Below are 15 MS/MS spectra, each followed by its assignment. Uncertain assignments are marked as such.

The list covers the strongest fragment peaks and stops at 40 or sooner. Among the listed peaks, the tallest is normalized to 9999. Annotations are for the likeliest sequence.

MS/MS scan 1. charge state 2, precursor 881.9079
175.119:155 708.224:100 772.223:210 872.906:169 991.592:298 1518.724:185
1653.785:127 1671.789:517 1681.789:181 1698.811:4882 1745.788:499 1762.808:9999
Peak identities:
175.119  y1
991.592  y8
1518.724  y12
772.223  b6
708.224  b6-CH4SO
872.906  precursor-H2O 2+
1762.808  precursor
Suggested sequence: M[Oxidation]PC[Carbamidomethyl]TEDYLSLILNR with a sodium ion in place of a proton (+21.982 Da); the site is not settled
Estimated probability: 40%
Other possibilities: none

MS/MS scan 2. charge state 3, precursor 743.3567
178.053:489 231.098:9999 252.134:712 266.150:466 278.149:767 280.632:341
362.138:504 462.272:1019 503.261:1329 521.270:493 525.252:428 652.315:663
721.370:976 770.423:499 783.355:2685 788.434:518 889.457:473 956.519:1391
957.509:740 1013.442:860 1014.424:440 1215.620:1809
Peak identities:
231.098  y2
362.138  y3
1013.442  y10
525.252  b6
721.370  b8
889.457  b10
1215.620  b14
252.134  internal PPG
266.150  internal PPA
462.272  internal PPAPV
521.270  internal PPGPAT
Suggested sequence: GAMPPAPVPAGTPAPPGPATMMPD
Estimated probability: 90%
Other possibilities: none
Explained intensity: 64%
Specificity: one end was not made by the enzyme

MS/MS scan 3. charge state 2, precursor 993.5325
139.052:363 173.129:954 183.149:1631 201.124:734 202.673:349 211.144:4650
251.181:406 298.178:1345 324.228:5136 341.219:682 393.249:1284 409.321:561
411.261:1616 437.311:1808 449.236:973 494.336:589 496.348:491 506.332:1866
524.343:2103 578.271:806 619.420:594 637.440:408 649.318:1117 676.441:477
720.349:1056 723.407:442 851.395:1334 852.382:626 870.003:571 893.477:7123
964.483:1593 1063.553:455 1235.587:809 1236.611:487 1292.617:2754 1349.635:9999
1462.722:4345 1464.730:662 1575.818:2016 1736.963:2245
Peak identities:
1349.635  y11
1462.722  y12
1575.818  y13
893.477  y15 2+
201.124  b2
298.178  b3
411.261  b4
524.343  b5
637.440  b6
393.249  b4-H2O
506.332  b5-H2O
619.420  b6-H2O
173.129  a2
Suggested sequence: ISPIIIDNTNLQAWEMK
Estimated probability: 65%
Other possibilities: none

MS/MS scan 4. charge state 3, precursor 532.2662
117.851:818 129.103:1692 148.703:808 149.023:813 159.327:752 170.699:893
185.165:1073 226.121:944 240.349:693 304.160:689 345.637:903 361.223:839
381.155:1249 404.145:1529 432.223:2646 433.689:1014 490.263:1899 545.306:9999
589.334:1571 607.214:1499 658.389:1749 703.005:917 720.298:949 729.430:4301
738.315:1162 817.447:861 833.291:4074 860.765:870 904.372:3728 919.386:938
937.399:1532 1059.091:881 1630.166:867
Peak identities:
304.160  y2
432.223  y3
545.306  y4
658.389  y5
729.430  y6
738.315  b6
433.689  b7 2+
937.399  b8
607.214  b5-H2O
720.298  b6-H2O
919.386  b8-H2O
381.155  internal QDH
Suggested sequence: EQDHDLQAILQER
Estimated probability: 99%
Other possibilities: none
Explained intensity: 50%
Specificity: one end was not made by the enzyme

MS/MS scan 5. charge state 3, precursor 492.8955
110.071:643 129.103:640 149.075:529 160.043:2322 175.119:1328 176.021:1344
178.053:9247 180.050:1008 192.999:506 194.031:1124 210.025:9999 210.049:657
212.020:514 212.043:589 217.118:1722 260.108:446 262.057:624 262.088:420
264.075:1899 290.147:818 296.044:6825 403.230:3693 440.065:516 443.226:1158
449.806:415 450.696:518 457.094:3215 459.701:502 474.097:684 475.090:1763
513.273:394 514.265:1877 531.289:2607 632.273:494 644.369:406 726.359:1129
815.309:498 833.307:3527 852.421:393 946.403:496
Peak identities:
175.119  y1
290.147  y2
403.230  y3
531.289  y4
644.369  y5
833.307  b8
513.273  y4-H2O
514.265  y4-NH3
110.071  imm. H
Suggested sequence: GTYHGDSDLQLDR
Estimated probability: 90%
Other possibilities: none
Explained intensity: 23%
Specificity: one end was not made by the enzyme

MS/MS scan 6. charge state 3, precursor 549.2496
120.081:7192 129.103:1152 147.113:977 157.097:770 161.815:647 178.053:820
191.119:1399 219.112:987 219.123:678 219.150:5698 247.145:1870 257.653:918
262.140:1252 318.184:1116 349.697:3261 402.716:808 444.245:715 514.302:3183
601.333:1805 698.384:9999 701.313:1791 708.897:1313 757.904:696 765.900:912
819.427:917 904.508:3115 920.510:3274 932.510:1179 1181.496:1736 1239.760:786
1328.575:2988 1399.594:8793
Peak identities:
147.113  y1
262.140  y2
1181.496  y10
1328.575  y11
1399.594  y12
247.145  b2
318.184  b3
129.103  y1-H2O
219.150  a2
191.119  internal AF-CO
219.112  internal AF
120.081  imm. F
Suggested sequence: FVAFVDKC[Carbamidomethyl]C[Carbamidomethyl]AADDK
Estimated probability: 80%
Other possibilities: none

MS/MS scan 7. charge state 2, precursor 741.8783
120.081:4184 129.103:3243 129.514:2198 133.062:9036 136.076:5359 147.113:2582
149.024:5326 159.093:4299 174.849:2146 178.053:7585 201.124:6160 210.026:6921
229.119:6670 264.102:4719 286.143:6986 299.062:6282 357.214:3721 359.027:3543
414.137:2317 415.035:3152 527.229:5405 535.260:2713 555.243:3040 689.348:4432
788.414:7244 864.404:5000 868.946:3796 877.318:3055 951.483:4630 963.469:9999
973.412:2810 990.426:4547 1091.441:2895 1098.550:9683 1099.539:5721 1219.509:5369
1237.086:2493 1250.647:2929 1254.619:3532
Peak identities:
147.113  y1
689.348  y6
788.414  y7
951.483  y8
1098.550  y9
1254.619  y11
229.119  b2
286.143  b3
129.103  y1-H2O
201.124  a2
120.081  imm. F
136.076  imm. Y
Suggested sequence: VEGVFYVNDALEK
Estimated probability: 99%
Other possibilities: none
Explained intensity: 35%
Specificity: one end was not made by the enzyme

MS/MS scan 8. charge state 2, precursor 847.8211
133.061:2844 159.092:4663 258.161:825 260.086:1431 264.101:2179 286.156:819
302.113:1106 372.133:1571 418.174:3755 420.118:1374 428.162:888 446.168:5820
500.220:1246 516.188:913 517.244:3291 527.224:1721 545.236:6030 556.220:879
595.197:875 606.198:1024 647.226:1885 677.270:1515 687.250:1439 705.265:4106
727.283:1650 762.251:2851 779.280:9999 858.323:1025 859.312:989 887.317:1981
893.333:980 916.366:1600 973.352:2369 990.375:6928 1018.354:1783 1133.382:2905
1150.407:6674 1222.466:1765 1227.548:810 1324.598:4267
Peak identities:
133.061  y1
264.101  y2
595.197  y5
779.280  y7
990.375  y9
1150.407  y10
260.086  b3
446.168  b4
545.236  b5
705.265  b6
916.366  b8
762.251  y7-NH3
973.352  y9-NH3
1133.382  y10-NH3
527.224  b5-H2O
687.250  b6-H2O
418.174  a4
517.244  a5
677.270  a6
258.161  internal WV-CO
286.156  internal WV
302.113  internal DW
372.133  internal C[Carbamidomethyl]PN
516.188  internal PSC[Carbamidomethyl]GN
556.220  internal PNPSC[Carbamidomethyl]
647.226  internal PSC[Carbamidomethyl]GNM
159.092  imm. W
Suggested sequence: SGDWVC[Carbamidomethyl]PNPSC[Carbamidomethyl]GNMN
Estimated probability: 99%
Other possibilities: none
Explained intensity: 80%
Specificity: one end was not made by the enzyme

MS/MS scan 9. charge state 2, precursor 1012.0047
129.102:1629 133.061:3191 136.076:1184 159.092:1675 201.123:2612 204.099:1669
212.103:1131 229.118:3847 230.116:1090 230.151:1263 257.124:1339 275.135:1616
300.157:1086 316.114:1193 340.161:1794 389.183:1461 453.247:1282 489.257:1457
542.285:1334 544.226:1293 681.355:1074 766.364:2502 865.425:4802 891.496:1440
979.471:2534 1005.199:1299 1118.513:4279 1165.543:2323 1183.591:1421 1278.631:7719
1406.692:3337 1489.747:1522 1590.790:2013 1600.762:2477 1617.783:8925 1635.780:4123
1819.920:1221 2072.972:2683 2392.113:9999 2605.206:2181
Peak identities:
133.061  y1
204.099  y2
275.135  y3
230.151  b2
766.364  b6
865.425  b7
979.471  b8
1165.543  b9
1278.631  b10
1406.692  b11
1819.920  b15
257.124  y3-H2O
1617.783  b13-H2O
212.103  internal QT-H2O
230.116  internal QT
136.076  imm. Y
159.092  imm. W
Suggested sequence: TKVC[Carbamidomethyl]NYVNWIQQTIAAN
Estimated probability: 99%
Other possibilities: none
Explained intensity: 47%
Specificity: one end was not made by the enzyme

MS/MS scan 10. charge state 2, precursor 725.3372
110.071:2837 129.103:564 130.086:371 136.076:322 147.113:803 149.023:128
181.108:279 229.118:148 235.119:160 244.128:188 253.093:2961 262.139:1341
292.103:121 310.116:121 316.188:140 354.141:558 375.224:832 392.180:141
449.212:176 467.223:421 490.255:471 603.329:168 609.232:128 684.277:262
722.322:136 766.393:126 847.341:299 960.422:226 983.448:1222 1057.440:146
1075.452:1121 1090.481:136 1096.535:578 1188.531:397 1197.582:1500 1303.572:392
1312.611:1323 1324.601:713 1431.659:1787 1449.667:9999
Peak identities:
147.113  y1
262.139  y2
375.224  y3
490.255  y4
603.329  y5
766.393  y6
983.448  y8
1096.535  y9
1197.582  y10
1312.611  y11
253.093  b2
354.141  b3
467.223  b4
684.277  b6
847.341  b7
960.422  b8
1075.452  b9
1188.531  b10
1303.572  b11
129.103  y1-H2O
130.086  y1-NH3
244.128  y2-H2O
449.212  b4-H2O
1057.440  b9-H2O
1449.667  precursor
229.118  internal LD
392.180  internal YLD
110.071  imm. H
136.076  imm. Y
Suggested sequence: HDTIGC[Carbamidomethyl]YLDIDK
Estimated probability: 99%
Other possibilities: none
Explained intensity: 89%
Specificity: one end was not made by the enzyme

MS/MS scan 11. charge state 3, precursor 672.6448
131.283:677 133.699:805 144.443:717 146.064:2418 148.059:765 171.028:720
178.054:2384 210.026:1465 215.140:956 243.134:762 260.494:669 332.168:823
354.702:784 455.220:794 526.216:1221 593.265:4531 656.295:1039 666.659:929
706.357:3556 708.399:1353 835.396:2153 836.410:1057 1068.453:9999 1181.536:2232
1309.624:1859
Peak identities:
835.396  y7
1068.453  b9
1181.536  b10
1309.624  b11
Suggested sequence: SMNFDNPVYLKTTEEDL
Estimated probability: 25%
Other possibilities: none

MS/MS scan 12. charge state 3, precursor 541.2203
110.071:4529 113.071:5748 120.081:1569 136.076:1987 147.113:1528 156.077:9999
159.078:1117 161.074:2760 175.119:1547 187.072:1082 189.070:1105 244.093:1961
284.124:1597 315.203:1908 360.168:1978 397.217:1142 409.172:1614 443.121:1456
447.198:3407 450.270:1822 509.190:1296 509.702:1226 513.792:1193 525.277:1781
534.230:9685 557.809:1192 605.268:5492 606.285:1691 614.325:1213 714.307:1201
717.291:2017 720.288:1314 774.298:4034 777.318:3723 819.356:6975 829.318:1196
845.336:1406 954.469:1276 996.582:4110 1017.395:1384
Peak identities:
156.077  y1
360.168  y3
447.198  y4
534.230  y5
605.268  y6
720.288  y7
777.318  y8
189.070  b2
774.298  b9
845.336  b10
1017.395  b12
509.190  b12 2+
161.074  a2
159.078  internal AS
187.072  internal DA
244.093  internal AGD
110.071  imm. H
120.081  imm. F
136.076  imm. Y
Suggested sequence: GMGGHGYGGAGDASSGFH
Estimated probability: 99%
Other possibilities: none
Explained intensity: 58%
Specificity: one end was not made by the enzyme

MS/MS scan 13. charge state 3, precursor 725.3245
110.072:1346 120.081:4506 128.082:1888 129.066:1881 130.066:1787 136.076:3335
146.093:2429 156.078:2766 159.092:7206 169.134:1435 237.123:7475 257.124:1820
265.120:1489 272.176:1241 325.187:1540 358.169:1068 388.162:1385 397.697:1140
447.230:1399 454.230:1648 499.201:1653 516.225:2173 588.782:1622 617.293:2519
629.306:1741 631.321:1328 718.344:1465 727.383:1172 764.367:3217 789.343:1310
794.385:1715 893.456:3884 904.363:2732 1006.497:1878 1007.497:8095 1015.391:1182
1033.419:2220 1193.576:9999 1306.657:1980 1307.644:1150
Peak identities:
156.078  y1
257.124  y2
129.066  y2 2+
388.162  y3
516.225  y4
629.306  y5
789.343  y6
904.363  y7
1033.419  y8
265.120  b2
718.344  b6
499.201  y4-NH3
1015.391  y8-H2O
237.123  a2
325.187  internal PVQ
454.230  internal PVQE
617.293  internal PVQEY
764.367  internal PVQEYF
110.072  imm. H
120.081  imm. F
136.076  imm. Y
Suggested sequence: TYPVQEYFLEDC[Carbamidomethyl]IQMTH
Estimated probability: 99%
Other possibilities: none
Explained intensity: 49%
Specificity: one end was not made by the enzyme

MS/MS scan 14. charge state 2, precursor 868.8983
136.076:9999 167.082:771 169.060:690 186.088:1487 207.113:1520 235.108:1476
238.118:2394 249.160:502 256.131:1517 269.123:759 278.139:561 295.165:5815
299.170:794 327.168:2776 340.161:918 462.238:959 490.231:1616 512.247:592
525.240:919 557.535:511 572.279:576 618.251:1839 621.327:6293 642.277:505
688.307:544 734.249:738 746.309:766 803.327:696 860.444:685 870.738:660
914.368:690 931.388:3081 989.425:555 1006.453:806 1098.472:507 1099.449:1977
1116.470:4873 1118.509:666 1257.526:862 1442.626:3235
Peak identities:
295.165  y2
621.327  y6
186.088  b2
340.161  b4
525.240  b6
688.307  b7
803.327  b8
931.388  b10
1116.470  b12
1442.626  b16
169.060  b2-NH3
914.368  b10-NH3
1098.472  b12-H2O
1099.449  b12-NH3
207.113  internal AY-CO
235.108  internal AY
238.118  internal PSA-H2O
256.131  internal PSA
269.123  internal PGN
327.168  internal PSAA
490.231  internal PSAAY
618.251  internal PGNAYD
136.076  imm. Y
Suggested sequence: GQPGNAYDGAGQPSAAYL
Estimated probability: 90%
Other possibilities: none
Explained intensity: 83%
Specificity: one end was not made by the enzyme

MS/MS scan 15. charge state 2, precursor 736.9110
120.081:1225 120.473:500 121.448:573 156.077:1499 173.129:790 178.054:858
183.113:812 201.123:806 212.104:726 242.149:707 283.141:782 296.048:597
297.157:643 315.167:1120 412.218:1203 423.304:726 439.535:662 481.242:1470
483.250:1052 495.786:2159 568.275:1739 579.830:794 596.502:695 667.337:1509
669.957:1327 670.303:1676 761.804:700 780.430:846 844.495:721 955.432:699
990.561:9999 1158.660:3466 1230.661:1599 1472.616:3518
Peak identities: none made
Suggested sequence: no reliable match

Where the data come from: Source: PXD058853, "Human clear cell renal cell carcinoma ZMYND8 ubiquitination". Species sampled: Homo sapiens. The study asks how the ubiquitin ligase adaptor SPOP modifies ZMYND8 in clear cell renal cell carcinoma and drives mTOR inhibitor resistance. For this dataset, tagged ZMYND8 was co-expressed with ubiquitin and SPOP in 293T cells and immunopurified (anti-HA or anti-Flag) to map ubiquitination sites. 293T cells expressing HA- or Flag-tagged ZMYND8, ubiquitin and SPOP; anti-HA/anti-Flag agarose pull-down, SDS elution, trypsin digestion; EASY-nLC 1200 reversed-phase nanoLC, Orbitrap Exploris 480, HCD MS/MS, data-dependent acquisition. Proteins were subjected to digestion with trypsin. Note that fragments of known charge are reported as if singly charged.